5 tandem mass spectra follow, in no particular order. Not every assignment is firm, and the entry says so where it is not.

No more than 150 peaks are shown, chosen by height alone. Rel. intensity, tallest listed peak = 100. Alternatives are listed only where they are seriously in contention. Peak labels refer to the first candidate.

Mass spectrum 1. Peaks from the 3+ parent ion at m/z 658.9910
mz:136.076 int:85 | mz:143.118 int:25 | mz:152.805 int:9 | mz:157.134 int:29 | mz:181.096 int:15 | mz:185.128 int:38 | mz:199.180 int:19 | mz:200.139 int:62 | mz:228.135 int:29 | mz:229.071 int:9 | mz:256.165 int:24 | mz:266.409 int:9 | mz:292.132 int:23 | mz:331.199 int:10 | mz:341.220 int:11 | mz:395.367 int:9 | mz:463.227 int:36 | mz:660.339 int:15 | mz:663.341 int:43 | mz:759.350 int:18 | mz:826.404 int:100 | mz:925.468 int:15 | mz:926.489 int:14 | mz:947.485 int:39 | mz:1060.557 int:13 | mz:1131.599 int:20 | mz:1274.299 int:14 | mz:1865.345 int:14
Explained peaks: 463.227 is y(4); 663.341 is y(6) +SL; 826.404 is y(7) +Y; 925.468 is y(8) +V; 228.135 is b(2) +NI; 341.220 is b(3) +L; 200.139 is a(2); 136.076 is Y immonium
Peptide matches:
  NILTDSGGYQVYSLSSNR picked at isotope +1 (90%)
Bonds covered: 6 of 17 | Measured neutral mass: 1973.951 Da (M+1 peak)

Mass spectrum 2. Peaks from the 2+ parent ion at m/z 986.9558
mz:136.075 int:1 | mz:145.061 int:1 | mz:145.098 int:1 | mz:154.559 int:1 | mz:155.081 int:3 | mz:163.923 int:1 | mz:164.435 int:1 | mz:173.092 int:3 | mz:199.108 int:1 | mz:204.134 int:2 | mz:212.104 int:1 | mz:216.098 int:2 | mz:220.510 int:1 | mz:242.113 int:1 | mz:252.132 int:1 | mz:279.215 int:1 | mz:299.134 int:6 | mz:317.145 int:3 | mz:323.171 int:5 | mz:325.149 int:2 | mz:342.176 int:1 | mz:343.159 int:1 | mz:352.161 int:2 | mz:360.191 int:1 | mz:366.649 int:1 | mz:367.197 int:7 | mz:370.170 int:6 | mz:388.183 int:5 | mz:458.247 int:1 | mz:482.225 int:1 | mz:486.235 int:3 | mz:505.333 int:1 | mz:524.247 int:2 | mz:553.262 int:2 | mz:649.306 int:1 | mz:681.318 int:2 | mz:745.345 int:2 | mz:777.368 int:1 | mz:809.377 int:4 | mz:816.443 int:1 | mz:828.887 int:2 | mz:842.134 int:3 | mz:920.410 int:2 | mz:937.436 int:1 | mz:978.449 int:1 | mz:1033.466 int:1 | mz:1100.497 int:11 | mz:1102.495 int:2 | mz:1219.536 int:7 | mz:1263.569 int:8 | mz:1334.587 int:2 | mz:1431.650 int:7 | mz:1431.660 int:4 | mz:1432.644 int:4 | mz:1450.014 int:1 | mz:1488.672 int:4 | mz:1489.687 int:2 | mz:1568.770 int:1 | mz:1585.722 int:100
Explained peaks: nothing assigned
Peptide matches: no confident match
Measured neutral mass: 1971.897 Da

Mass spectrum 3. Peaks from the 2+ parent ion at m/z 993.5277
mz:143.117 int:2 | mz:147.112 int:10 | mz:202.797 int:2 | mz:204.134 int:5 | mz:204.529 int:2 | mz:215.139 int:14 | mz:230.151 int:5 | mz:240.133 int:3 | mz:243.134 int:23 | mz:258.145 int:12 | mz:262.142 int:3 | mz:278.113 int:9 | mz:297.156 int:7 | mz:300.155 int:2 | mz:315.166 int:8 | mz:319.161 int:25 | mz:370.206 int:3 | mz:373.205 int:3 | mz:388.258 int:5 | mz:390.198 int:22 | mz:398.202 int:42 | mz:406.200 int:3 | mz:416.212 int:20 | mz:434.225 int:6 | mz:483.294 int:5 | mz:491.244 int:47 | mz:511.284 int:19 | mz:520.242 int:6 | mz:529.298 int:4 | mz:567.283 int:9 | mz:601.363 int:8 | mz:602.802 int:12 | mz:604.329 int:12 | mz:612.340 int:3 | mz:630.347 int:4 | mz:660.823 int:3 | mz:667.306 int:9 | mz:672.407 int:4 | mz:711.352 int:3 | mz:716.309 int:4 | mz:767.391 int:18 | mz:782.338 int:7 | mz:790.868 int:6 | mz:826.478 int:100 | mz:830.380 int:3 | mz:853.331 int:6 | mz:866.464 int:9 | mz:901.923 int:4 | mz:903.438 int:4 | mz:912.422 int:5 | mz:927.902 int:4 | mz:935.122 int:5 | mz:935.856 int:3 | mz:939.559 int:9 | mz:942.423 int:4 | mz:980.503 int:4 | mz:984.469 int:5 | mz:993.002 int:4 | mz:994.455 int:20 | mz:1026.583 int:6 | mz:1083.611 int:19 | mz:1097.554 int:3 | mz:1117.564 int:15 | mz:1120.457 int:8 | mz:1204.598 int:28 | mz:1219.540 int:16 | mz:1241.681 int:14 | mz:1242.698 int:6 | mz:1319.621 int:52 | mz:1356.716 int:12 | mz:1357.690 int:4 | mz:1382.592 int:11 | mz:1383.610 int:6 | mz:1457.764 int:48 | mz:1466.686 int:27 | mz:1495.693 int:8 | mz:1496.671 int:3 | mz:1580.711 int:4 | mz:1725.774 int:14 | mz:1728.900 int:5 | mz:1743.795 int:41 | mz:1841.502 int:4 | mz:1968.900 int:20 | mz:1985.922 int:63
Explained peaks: 147.112 is y(1) +K; 388.258 is y(3) +QI; 601.363 is y(5) +NV; 672.407 is y(6) +A; 826.478 is y(8) +PG; 939.559 is y(9) +L; 1026.583 is y(10) +S; 1083.611 is y(11) +G; 1241.681 is y(13) +GT; 1356.716 is y(14) +D; 1457.764 is y(15) +T; 1728.900 is y(18) +GTI; 258.145 is b(2) +[Carbamidomethyl]-VT; 315.166 is b(3) +G; 416.212 is b(4) +T; 529.298 is b(5) +I; 630.347 is b(6) +T; 903.438 is b(9) +DGT; 240.133 is b(2)-H2O; 297.156 is b(3)-H2O; 398.202 is b(4)-H2O; 511.284 is b(5)-H2O; 612.340 is b(6)-H2O; 230.151 is a(2); 373.205 is internal TGTI
Peptide matches:
  [Carbamidomethyl]-VTGTITDGTGSLPGANVQIK (75%)
  none of these (25%)
Measured neutral mass: 1985.041 Da

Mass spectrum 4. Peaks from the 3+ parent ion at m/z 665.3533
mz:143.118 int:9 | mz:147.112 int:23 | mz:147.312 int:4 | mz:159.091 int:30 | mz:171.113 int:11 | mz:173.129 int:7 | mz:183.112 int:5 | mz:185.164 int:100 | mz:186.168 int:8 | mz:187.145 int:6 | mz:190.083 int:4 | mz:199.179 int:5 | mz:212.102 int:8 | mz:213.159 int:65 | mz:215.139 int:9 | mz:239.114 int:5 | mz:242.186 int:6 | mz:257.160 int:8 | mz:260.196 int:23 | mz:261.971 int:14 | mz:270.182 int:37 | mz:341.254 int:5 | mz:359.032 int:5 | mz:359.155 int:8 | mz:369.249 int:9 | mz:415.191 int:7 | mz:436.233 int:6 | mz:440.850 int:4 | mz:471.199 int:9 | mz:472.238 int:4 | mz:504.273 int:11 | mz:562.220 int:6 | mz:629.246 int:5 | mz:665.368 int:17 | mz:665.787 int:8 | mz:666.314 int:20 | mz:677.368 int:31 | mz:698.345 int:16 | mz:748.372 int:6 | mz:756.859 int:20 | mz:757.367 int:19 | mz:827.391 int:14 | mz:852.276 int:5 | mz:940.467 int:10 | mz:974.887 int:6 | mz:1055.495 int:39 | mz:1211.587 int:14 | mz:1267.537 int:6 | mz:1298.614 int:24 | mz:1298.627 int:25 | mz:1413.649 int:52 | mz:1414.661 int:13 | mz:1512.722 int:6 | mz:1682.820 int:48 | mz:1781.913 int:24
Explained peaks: 147.112 is y(1) +K; 260.196 is y(2) +L; 504.273 is y(4) +ED; 698.345 is y(5) +H[Carbamidomethyl]; 827.391 is y(6) +E; 940.467 is y(7) +I; 1055.495 is y(8) +D; 1211.587 is y(10) +GV; 1298.627 is y(11) +S; 1413.649 is y(12) +D; 1512.722 is y(13) +V; 756.859 is y(13)++; 1682.820 is y(15) +GI; 1781.913 is y(16) +V; 213.159 is b(2) +VI; 369.249 is b(4) +VG; 242.186 is y(2)-H2O; 185.164 is a(2); 341.254 is a(4); 143.118 is internal GI-CO; 171.113 is internal GI; 270.182 is internal IVG; 359.155 is internal VDSG; 186.168 is a(2) isotope; 757.367 is y(13)++ isotope; 1414.661 is y(12) isotope
Peptide matches:
  VIVGIVDSGVDIEH[Carbamidomethyl]EDLK (55%)
  VIVGIVDSGVDIEHED[Carbamidomethyl]LK (10%)
  VIVGIVDSGVDIEHE[Carbamidomethyl]DLK (10%)
  none of these (25%)
Too few site-determining ions to place the modification firmly.
Measured neutral mass: 1993.038 Da

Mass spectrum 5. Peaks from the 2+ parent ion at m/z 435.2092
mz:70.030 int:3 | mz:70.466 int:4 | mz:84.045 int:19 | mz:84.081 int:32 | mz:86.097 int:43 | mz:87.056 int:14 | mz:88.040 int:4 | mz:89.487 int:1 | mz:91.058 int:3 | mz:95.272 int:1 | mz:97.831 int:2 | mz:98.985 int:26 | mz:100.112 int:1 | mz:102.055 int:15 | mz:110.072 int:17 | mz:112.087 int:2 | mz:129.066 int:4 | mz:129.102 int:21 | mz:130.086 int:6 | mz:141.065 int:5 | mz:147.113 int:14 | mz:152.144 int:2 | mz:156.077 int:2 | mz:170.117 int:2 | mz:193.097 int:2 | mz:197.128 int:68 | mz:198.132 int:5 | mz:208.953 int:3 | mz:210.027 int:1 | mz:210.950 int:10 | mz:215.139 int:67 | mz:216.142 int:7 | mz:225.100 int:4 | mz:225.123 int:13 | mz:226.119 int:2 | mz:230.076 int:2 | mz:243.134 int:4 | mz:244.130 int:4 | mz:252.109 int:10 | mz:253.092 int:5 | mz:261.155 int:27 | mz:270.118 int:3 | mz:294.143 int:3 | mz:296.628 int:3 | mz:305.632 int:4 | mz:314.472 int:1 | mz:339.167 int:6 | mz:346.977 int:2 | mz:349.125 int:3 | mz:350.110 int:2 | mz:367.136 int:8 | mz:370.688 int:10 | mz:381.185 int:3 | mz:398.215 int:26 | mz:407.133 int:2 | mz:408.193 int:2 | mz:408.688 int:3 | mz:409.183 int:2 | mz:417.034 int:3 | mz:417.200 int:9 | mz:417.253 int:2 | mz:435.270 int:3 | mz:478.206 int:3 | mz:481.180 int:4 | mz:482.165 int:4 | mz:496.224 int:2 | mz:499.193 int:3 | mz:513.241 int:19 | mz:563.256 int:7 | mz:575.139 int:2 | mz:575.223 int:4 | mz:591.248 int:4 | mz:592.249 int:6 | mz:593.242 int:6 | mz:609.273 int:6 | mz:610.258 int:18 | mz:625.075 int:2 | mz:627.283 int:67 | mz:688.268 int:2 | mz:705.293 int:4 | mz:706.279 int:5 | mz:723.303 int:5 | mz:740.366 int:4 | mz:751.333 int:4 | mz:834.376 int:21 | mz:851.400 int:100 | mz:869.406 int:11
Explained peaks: 147.113 is y(1) +K; 261.155 is y(2) +N; 398.215 is y(3) +H; 513.241 is y(4) +D; 627.283 is y(5) +N; 740.366 is y(6) +L; 370.688 is y(6)++; 243.134 is b(2) +EL; 723.303 is b(6); 129.102 is y(1)-H2O; 130.086 is y(1)-NH3; 244.130 is y(2)-NH3; 381.185 is y(3)-NH3; 610.258 is y(5)-NH3; 305.632 is y(5)-NH3++; 225.123 is b(2)-H2O; 339.167 is b(3)-H2O; 591.248 is b(5)-H2O; 705.293 is b(6)-H2O; 706.279 is b(6)-NH3; 102.055 is a(1); 215.139 is a(2); 869.406 is precursor; 225.100 is internal DH-CO; 230.076 is internal ND; 252.109 is internal HN; 253.092 is internal DH; 367.136 is internal NDH; 481.180 is internal NDHN; 84.045 is E-H2O immonium; 84.081 is K-NH3 immonium; 86.097 is L/I immonium; 87.056 is N immonium; 88.040 is D immonium; 110.072 is H immonium; 216.142 is a(2) isotope
Peptide matches:
  ELNDHNK (99%)
Bonds covered: 6 of 6 | Measured neutral mass: 868.404 Da

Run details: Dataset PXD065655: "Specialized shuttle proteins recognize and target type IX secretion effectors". The sample material stems from Flavobacterium johnsoniae. The digest was prepared with trypsin. Spectrometer: Q Exactive Plus. Charge deconvolution was applied to those fragments whose charge was readable.